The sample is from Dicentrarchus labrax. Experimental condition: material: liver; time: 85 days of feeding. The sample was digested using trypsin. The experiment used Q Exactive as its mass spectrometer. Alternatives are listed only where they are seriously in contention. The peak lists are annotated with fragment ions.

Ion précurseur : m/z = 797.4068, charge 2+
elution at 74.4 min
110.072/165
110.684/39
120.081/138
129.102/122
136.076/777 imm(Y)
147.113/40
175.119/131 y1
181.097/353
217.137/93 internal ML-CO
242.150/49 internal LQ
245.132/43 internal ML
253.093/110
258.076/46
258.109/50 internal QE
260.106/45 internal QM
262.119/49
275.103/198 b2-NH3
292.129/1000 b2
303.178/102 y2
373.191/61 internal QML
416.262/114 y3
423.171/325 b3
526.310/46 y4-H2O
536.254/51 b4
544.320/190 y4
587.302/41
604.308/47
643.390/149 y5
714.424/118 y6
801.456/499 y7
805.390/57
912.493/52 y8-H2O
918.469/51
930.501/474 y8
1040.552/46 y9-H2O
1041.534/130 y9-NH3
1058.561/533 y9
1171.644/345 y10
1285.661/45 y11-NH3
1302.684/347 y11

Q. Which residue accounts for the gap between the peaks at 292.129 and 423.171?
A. The spacing of 131.042 matches methionine (M), whose residue mass is 131.040.

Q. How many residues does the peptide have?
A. A total of 13 residues.

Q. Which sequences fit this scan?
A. YQMLQESAVQLQR
Est. probability: 0.99

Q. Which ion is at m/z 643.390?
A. That peak, m/z 643.390, is y5: the last 5 residues (VQLQR), charge 1+.

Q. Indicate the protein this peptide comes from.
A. Interferon-induced GTP-binding protein Mx (mx, Q2KTC2), residues 582 to 594; it is shared, with other genes numbering 8.

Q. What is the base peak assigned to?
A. The annotation at m/z 292.129 is b2, which stands for the first 2 residues (YQ), charge 1+.

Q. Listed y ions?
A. y1, y2, y3, y4, y5, y6, y7, y8, y9, y10 and y11.